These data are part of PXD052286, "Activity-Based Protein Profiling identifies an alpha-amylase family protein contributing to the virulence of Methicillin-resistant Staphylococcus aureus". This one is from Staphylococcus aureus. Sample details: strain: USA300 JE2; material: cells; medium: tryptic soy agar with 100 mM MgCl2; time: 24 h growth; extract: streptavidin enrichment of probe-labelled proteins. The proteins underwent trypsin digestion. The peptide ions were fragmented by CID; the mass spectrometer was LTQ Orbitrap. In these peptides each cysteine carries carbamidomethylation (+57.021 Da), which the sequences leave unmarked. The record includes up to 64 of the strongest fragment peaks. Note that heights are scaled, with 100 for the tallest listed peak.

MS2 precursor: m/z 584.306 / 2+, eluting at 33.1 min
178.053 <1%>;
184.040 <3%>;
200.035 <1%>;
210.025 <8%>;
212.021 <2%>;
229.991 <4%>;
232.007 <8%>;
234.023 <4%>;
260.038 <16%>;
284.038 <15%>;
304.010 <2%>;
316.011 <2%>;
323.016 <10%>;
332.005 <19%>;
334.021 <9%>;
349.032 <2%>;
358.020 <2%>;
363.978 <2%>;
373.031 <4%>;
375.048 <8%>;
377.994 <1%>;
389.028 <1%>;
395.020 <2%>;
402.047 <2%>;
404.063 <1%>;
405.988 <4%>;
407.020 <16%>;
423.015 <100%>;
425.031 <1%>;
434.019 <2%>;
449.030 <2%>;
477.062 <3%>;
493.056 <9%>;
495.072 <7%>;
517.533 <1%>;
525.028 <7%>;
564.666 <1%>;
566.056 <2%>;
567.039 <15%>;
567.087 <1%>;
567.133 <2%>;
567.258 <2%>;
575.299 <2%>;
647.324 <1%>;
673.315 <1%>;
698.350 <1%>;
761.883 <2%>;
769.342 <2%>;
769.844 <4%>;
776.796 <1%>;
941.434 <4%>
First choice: ILNEFFEQK - uncertain, 45%; alternatively other - uncertain, 55%
Peak annotations: parent-H2O(2+) at 575.299, y5 at 698.350, y7 at 941.434